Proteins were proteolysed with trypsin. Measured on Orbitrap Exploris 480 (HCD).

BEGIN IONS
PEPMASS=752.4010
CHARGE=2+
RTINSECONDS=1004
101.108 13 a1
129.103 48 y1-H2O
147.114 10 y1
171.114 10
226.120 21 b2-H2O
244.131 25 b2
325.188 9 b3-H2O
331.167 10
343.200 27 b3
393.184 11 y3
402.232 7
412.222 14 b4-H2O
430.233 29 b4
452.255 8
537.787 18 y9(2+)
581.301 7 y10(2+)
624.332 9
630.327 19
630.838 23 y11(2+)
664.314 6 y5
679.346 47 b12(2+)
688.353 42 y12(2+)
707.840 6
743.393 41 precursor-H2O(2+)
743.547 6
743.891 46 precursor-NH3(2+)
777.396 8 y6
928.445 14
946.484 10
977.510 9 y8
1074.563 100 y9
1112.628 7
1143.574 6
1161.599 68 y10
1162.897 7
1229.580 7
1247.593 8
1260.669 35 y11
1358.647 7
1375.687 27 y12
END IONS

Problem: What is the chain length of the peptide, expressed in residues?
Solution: It has 13 residues.

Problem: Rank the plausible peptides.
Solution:
1. KDVSPSIIRDMDK (confidence 0.99)

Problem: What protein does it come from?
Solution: NADH:ubiquinone oxidoreductase (C3Y92_00840, A0A4V0YQC9, Solidesulfovibrio carbinolicus), residues 140 to 152.

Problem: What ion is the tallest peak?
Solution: What appears at m/z 1074.563 is y9, namely the last 9 residues (PSIIRDMDK), charge 1+.